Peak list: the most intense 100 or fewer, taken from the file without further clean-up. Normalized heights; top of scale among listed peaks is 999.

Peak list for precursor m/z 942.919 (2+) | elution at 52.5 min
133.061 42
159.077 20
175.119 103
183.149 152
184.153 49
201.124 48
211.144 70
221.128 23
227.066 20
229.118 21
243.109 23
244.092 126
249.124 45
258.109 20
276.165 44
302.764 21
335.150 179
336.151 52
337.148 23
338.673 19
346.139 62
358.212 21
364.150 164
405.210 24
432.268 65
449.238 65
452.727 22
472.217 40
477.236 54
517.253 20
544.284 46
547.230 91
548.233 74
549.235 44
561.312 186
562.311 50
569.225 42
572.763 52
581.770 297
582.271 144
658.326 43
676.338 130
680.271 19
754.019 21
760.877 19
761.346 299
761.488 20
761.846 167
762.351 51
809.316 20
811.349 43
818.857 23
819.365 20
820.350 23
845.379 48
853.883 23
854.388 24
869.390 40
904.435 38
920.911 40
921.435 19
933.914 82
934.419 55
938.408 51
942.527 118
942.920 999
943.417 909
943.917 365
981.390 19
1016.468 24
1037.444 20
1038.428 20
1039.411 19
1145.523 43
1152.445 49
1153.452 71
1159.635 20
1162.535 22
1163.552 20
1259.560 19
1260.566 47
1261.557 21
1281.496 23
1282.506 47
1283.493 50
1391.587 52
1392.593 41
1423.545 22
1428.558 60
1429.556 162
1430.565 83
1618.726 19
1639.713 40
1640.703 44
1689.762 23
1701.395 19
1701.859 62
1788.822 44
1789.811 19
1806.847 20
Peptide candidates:
  FTDIMDEEIDDERTR - 0.99
Modified residues: none
Chemical formula: C77H121N21O32S
Matched intensity: 64%
Backbone bonds with an ion: 12 of 14
Residues the ladder does not order: M5-D6, I9-D10
Interpreted peaks: [(175.119, "y(1)"), (201.124, "DI-CO internal"), (221.128, "a(2)"), (229.118, "DI internal"), (249.124, "b(2)"), (276.165, "y(2)"), (346.139, "b(3)-H2O"), (364.150, "b(3)"), (432.268, "y(3)"), (449.238, "a(4)"), (452.727, "y(7)++"), (477.236, "b(4)"), (517.253, "y(8)++"), (544.284, "y(4)-NH3"), (561.312, "y(4)"), (562.311, "y(4) M+1"), (572.763, "y(9)-H2O++"), (581.770, "y(9)++"), (582.271, "y(9)++ M+1"), (658.326, "y(5)-H2O"), (676.338, "y(5)"), (761.346, "y(12)++"), (761.846, "y(12)++ M+1"), (762.351, "y(12)++ M+2"), (818.857, "y(13)++"), (819.365, "y(13)++ M+1"), (869.390, "y(14)++"), (933.914, "parent-H2O++"), (934.419, "parent-H2O++ M+1"), (942.920, "parent++"), (943.417, "parent++ M+1"), (943.917, "parent++ M+2"), (981.390, "b(8)"), (1016.468, "y(8)-NH3"), (1162.535, "y(9)"), (1259.560, "y(10)-H2O"), (1391.587, "y(11)-NH3"), (1392.593, "y(11)-NH3 M+1")]

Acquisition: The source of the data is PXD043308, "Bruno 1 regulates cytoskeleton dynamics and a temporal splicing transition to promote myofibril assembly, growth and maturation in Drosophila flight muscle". In terms of species, the sample is from Drosophila melanogaster. Recorded for this sample: material: flight muscle. Cleavage enzyme: trypsin. Which instrument and fragmentation? Q Exactive HF and HCD.